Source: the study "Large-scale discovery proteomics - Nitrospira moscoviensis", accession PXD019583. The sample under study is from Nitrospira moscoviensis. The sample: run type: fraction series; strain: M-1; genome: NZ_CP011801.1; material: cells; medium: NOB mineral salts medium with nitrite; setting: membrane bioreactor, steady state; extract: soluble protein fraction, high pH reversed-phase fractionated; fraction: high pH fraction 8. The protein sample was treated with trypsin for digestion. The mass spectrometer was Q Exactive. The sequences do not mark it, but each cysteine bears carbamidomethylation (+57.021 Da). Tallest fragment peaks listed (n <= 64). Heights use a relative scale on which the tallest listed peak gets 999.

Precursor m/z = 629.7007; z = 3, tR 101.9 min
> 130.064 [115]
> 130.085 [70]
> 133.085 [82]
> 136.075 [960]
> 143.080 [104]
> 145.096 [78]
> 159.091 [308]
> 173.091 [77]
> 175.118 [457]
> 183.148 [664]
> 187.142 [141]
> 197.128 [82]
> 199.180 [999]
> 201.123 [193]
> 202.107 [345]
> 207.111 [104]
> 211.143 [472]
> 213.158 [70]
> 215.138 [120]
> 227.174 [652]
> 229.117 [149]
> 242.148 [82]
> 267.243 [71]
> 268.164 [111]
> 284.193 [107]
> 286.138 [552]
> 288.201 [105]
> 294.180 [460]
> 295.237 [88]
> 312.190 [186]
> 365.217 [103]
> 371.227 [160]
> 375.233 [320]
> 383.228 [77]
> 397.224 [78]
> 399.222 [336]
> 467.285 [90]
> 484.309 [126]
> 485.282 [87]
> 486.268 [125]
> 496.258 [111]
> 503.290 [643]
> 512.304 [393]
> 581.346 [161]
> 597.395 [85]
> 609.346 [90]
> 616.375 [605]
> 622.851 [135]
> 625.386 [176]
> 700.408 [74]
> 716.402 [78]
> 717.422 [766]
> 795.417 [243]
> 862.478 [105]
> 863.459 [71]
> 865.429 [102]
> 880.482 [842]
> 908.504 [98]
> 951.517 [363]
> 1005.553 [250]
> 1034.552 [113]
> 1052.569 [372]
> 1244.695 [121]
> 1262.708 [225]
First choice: ILLDGLPLTAYTLQSLR
How sure: secure
PTMs: none
Share of listed intensity explained: 80%
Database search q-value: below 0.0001
Protein: Lipid A export ATP-binding/permease protein MsbA (msbA, A0A0K2GGG4)
Neutral mass: 1886.080 Da
Peak labels:
136.075 Imm-Y
145.096 internal TA-CO
173.091 internal TA
175.118 y_1
183.148 internal LP-CO
187.142 internal LT-CO
197.128 internal LT-H2O
199.180 a_2
201.123 internal SL
211.143 internal LP
215.138 internal LT
227.174 b_2
229.117 internal LD
242.148 internal LQ
268.164 internal GLP
286.138 internal LDG
288.201 y_2
294.180 internal PLT-H2O
312.190 internal PLT
375.233 y_3
383.228 internal PLTA
399.222 internal LLDG
484.309 a_5
485.282 y_4-H2O
486.268 y_4-NH3
503.290 y_4
512.304 b_5
597.395 a_6
616.375 y_5
622.851 y_11-H2O^2
625.386 b_6
717.422 y_6
862.478 y_7-H2O
863.459 y_7-NH3
880.482 y_7
951.517 y_8
1034.552 y_9-H2O
1052.569 y_9
1244.695 y_11-H2O
1262.708 y_11